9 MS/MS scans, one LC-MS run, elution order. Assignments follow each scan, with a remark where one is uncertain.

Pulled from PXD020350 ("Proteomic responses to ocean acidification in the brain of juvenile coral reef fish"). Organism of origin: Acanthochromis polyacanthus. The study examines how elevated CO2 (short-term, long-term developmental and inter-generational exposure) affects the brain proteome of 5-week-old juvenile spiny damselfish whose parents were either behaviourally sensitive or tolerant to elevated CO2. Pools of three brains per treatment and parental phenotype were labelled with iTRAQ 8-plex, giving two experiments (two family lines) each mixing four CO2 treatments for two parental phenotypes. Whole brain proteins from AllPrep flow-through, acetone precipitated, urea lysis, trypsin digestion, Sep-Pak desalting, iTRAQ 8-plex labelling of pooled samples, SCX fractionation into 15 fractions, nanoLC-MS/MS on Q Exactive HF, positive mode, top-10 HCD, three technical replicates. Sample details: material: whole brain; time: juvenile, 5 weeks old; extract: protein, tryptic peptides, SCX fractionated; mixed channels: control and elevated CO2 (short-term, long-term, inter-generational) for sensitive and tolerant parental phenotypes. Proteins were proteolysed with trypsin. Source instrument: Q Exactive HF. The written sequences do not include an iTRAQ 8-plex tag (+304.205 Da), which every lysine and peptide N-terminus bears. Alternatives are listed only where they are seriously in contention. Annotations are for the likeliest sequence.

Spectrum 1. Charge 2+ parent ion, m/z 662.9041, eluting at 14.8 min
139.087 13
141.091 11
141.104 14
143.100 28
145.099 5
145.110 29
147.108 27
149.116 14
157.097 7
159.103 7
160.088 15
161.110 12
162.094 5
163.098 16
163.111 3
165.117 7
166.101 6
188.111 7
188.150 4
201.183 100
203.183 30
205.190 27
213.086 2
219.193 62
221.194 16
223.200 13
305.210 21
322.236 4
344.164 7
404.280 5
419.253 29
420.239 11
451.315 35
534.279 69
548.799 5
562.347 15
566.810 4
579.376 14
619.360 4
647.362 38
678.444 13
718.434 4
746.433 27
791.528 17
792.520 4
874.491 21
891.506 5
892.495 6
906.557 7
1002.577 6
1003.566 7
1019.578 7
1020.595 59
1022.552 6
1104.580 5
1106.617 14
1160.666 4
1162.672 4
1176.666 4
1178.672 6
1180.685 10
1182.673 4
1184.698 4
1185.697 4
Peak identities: no assignments
Leading candidate: no peptide assigned
Measured neutral mass: 1323.794 Da

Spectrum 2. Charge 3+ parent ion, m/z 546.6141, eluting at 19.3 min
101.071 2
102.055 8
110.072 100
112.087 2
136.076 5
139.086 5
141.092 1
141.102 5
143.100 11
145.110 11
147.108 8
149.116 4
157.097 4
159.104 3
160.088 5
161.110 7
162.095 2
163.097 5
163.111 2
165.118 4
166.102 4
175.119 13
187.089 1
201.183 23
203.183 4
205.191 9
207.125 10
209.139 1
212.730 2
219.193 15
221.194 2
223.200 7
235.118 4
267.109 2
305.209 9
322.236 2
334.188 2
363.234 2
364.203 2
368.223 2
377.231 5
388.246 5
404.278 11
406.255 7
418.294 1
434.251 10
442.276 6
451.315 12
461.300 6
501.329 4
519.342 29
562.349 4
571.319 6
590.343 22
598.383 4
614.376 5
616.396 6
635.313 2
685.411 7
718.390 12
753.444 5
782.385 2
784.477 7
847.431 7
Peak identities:
ion	m/z
immonium E	102.055
immonium H	110.072
immonium R-17	112.087
y1	175.119
whole tag	305.209
b4^2	364.203
b1	404.278
y4-64	442.276
b2	461.300
a3	562.349
y5-64	571.319
b3	590.343
y5	635.313
y6	782.385
y7-64	847.431
Leading candidate: VGEHEFEALM(ox)R, 0.70
Measured neutral mass: 1636.820 Da

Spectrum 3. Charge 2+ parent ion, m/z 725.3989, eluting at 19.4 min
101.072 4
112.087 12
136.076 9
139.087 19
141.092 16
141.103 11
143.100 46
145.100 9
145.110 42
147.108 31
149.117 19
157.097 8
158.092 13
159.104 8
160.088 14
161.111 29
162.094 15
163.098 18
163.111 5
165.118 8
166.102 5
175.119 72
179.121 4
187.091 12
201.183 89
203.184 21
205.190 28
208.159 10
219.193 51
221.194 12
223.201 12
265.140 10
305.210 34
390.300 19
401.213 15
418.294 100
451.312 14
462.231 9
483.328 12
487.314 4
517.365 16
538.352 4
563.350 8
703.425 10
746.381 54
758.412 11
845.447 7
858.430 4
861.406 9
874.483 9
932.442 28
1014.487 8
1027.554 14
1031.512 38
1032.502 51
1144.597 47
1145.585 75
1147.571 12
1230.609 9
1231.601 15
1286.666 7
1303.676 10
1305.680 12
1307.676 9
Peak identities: no assignments
Leading candidate: no peptide assigned
Measured neutral mass: 1448.783 Da
Part of the spectrum fits: LVADGNISAER, 2+, precursor 724.90. Ions: y1 175.119, y4 462.231, b2 517.365, b4 703.425, y7 746.381, y8 861.406, y9 932.442, y10 1031.512

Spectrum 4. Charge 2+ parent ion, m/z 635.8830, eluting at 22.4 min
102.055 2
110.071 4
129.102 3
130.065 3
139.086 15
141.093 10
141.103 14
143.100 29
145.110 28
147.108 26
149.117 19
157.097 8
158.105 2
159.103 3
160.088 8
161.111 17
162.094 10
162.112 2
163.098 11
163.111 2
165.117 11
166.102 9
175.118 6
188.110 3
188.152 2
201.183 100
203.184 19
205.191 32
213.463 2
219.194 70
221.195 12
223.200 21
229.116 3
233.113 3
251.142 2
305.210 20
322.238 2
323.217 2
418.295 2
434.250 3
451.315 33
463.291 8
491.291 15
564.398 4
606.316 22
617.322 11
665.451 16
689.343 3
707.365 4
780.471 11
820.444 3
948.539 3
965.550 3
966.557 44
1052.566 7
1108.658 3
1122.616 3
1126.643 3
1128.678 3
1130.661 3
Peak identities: no assignments
Leading candidate: none found
Measured neutral mass: 1269.751 Da

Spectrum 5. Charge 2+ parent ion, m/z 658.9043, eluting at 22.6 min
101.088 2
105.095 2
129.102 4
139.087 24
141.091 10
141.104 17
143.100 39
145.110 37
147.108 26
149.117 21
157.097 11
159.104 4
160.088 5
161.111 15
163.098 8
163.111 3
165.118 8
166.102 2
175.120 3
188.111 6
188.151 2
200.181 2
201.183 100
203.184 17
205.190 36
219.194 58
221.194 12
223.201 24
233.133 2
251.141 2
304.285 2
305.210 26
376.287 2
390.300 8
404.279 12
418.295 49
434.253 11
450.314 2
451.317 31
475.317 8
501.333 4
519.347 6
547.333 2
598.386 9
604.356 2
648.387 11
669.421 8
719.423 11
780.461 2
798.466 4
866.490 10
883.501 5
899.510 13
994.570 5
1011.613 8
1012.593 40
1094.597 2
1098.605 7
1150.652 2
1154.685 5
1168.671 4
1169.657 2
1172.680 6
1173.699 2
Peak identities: no assignments
Leading candidate: no confident match
Measured neutral mass: 1315.794 Da

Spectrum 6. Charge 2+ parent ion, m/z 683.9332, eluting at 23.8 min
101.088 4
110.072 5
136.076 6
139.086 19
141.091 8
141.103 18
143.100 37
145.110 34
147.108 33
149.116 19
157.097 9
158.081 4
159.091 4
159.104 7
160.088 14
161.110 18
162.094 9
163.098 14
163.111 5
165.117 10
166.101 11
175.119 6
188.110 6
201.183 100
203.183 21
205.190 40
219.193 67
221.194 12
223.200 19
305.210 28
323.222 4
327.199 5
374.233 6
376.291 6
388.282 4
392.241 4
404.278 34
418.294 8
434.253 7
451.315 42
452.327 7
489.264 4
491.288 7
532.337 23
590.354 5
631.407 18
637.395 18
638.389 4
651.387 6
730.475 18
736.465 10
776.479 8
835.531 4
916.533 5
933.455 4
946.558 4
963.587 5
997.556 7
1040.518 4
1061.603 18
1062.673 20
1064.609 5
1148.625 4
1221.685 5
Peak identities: no assignments
Leading candidate: no peptide assigned
Measured neutral mass: 1365.852 Da

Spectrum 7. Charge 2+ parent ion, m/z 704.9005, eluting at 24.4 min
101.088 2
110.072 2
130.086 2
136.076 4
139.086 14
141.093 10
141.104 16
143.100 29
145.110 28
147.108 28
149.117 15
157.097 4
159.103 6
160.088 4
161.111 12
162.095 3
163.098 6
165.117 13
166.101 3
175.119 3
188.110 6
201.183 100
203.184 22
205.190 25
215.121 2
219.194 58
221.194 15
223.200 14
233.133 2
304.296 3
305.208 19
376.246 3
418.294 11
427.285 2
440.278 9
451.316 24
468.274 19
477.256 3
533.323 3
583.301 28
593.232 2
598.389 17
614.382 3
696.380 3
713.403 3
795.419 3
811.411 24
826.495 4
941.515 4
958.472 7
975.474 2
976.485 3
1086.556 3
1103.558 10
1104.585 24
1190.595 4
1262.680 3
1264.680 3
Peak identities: no assignments
Leading candidate: unidentified
Measured neutral mass: 1407.786 Da

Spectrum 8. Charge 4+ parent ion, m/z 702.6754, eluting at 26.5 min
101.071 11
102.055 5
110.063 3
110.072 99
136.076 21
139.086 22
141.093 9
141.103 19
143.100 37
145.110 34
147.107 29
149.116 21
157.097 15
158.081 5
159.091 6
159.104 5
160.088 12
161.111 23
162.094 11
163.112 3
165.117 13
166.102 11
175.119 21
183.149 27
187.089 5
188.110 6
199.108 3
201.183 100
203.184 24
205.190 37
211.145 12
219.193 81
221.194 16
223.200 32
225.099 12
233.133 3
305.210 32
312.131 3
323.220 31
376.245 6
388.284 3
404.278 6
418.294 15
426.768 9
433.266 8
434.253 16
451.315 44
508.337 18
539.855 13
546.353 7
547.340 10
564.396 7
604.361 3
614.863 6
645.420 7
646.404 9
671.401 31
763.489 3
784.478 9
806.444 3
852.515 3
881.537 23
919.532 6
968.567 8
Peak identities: no assignments
Leading candidate: not identified
Measured neutral mass: 2806.672 Da

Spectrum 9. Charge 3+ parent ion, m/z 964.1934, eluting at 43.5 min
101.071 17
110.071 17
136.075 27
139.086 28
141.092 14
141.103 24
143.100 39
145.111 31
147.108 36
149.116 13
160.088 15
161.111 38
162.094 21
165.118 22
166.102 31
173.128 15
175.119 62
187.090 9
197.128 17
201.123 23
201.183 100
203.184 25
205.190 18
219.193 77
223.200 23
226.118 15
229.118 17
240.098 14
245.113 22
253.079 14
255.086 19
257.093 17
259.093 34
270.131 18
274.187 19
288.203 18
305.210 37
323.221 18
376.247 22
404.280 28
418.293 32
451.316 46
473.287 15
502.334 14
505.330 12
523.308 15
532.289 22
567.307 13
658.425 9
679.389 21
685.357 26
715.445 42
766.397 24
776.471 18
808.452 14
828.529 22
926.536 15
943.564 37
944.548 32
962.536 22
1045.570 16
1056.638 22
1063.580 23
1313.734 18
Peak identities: no assignments
Leading candidate: none found
Measured neutral mass: 2889.558 Da